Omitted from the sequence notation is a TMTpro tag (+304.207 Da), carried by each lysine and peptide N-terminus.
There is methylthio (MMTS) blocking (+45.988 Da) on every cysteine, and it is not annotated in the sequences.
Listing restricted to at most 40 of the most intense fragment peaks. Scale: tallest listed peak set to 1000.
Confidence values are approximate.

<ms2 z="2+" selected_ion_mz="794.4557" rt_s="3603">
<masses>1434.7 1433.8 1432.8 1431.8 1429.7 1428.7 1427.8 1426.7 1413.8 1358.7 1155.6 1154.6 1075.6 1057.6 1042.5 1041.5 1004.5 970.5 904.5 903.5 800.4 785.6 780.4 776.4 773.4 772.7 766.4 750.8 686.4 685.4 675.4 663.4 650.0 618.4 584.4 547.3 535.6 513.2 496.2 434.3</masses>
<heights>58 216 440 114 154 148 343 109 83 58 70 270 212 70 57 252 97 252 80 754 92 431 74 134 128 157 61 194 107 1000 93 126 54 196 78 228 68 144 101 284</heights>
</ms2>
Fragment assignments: y4 513.2; y5 584.4; y6 685.4; y7 800.4; y9 970.5; y10 1041.5; y11 1154.6; b1 434.3; b2 547.3; b3 618.4; b4 675.4; b6 903.5; b7 1004.5; b8 1075.6; b11 1413.8; y4-NH3 496.2; b8-H2O 1057.6; parent-H2O^2 785.6; y6+i 686.4; b6+i 904.5; y10+i 1042.5
Leading candidate: EIAGLDTAPQIR
Confidence: 99%
Could also be: n/a
Modifications: only the fixed ones; Calculated monoisotopic mass: 1586.8953 Da; Explained intensity: 64%; Bond coverage: 9 of 11; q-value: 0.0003; Protein: Inactive tyrosine-protein kinase PEAK1 (PEAK1, Q9H792); Protein's organism: Homo sapiens

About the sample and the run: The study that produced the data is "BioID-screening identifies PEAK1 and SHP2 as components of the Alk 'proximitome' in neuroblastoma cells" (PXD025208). The biological source of the sample is Homo sapiens. Sample conditions: strain: neuroblastoma cell line expressing inducible ALK-BirA*; material: cells; extract: streptavidin pull-down of biotinylated proteins. Protein digestion was performed with trypsin. Acquisition: CID on Orbitrap Fusion Lumos. The fragment scans are low resolution (about ±0.5 m/z).